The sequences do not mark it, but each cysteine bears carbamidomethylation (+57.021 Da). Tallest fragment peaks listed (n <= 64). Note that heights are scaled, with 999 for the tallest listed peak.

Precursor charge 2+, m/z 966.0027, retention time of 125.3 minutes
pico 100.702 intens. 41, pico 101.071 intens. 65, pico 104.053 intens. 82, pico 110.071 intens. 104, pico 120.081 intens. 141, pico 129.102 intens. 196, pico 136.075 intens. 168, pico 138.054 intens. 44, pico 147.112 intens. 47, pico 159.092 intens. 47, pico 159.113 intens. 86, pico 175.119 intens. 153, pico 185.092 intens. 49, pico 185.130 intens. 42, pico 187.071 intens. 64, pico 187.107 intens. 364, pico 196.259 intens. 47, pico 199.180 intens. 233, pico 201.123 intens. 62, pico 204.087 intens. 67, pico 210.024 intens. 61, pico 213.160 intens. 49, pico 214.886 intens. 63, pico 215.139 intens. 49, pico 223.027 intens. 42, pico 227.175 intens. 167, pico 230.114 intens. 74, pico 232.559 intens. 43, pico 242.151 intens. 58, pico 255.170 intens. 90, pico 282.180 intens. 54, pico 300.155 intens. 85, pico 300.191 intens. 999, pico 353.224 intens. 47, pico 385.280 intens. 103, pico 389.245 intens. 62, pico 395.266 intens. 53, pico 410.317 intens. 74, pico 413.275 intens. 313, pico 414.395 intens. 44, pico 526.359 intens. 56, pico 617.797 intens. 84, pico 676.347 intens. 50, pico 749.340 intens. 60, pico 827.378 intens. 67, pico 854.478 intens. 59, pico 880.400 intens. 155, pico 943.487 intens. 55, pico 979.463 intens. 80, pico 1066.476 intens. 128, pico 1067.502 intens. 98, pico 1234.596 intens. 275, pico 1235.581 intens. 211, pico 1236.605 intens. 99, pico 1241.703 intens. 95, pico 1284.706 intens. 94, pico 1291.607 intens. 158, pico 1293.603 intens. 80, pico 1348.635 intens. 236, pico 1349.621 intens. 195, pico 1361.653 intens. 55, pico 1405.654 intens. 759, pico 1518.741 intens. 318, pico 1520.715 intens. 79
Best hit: SVLIIGGGPASVMCAETLR
Assignment confidence: 99%
Close rivals: none close
Mods: only the fixed ones
Formula: C82H143N23O26S2
Calculated monoisotopic mass: 1930.0016 Da
Explained intensity: 60%
Bonds covered: 11 of 18
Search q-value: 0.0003
Residues the ladder does not order: S1-V2, P9-S11, M13-E16, T17-L18
Matched peaks: 104.053 = imm(M), 159.113 = a2+, 175.119 = y1+, 187.107 = b2+, 199.180 = internal LI-CO, 213.160 = internal VL, 215.139 = internal TL, 227.175 = internal LI, 282.180 = b3-H2O+, 300.191 = b3+, 385.280 = a4+, 389.245 = y3+, 395.266 = b4-H2O+, 413.275 = b4+, 526.359 = b5+, 617.797 = y11++, 880.400 = y7+, 979.463 = y8+, 1234.596 = y11+, 1291.607 = y12+, 1348.635 = y13+, 1405.654 = y14+, 1518.741 = y15+

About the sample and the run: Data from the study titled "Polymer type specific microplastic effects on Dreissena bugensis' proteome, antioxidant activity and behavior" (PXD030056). Derived from Dreissena rostriformis bugensis. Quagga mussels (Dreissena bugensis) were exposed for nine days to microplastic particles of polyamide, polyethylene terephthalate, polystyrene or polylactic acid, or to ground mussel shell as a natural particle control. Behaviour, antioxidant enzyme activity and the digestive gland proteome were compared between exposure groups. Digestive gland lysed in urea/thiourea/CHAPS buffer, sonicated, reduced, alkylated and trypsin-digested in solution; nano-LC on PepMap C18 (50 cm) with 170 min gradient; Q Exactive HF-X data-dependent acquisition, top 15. Experimental condition: material: digestive gland. Enzymatic digestion was performed using trypsin. MS used: Q Exactive HF-X.